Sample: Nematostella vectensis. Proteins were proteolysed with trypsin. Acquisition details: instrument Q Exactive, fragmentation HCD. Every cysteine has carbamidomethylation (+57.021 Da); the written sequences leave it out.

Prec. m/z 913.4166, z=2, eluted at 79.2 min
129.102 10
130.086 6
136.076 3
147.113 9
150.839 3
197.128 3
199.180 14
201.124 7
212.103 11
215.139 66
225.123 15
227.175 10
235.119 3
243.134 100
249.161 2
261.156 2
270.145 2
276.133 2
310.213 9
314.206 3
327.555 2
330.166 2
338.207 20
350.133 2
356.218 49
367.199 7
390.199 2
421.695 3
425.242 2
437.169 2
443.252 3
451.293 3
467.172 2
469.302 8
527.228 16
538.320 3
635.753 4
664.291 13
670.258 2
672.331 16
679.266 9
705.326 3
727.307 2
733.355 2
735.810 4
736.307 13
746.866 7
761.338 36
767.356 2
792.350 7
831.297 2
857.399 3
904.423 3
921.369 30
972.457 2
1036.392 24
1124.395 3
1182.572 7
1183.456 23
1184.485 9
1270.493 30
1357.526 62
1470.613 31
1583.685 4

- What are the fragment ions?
  y1 147.113; y3 367.199; y4 527.228; y5 664.291; y6 761.338; y7 921.369; y8 1036.392; y9 1183.456; y10 1270.493; y10(2+) 635.753; y11 1357.526; y11(2+) 679.266; y12 1470.613; y12(2+) 735.810; y13 1583.685; y13(2+) 792.350; b2 243.134; b3 356.218; b4 469.302; y1-18 129.102; y1-17 130.086; y11-18(2+) 670.258; b2-18 225.123; b3-18 338.207; b4-18 451.293; b5-18 538.320; a2 215.139; int. II-28 199.180; int. LS 201.124; int. II 227.175; int. PH 235.119; int. ILS 314.206; int. SFD 350.133; int. SSFD 437.169; immonium Y 136.076

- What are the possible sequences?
  1. EIILSSFDCPHCGYK, 0.99

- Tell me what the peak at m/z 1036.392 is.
  Identity of m/z 1036.392: y8 - the last 8 residues (DCPHCGYK), charge 1+.

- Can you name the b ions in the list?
  b2, b3 and b4.

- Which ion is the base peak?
  m/z 243.134 is identified as b2, representing the first 2 residues (EI), charge 1+.

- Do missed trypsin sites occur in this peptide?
  No missed cleavages.